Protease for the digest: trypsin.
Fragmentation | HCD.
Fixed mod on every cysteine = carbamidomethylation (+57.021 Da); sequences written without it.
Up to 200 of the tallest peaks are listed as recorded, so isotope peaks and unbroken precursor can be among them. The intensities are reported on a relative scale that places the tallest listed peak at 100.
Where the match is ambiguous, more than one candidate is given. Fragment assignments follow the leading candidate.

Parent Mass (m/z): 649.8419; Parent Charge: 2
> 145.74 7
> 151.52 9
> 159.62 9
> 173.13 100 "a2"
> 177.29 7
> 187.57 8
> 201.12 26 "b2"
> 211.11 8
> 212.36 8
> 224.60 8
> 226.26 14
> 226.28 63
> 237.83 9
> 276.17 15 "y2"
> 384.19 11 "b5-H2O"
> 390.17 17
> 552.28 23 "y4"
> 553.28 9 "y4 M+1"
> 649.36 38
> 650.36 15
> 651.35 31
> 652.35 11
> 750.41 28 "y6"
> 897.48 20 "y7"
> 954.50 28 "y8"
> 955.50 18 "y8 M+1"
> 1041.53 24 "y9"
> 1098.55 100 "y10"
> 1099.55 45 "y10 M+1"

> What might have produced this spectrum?
SLGSGFVVFETR - 99%

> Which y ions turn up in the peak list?
y2, y4, y6, y7, y8, y9 and y10.

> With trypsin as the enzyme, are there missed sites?
Zero missed sites.

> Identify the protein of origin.
RRM domain-containing protein (CHLRE_10g462250v5, A0A2K3DBZ4, Chlamydomonas reinhardtii), residues 212 to 223.

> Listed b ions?
b2.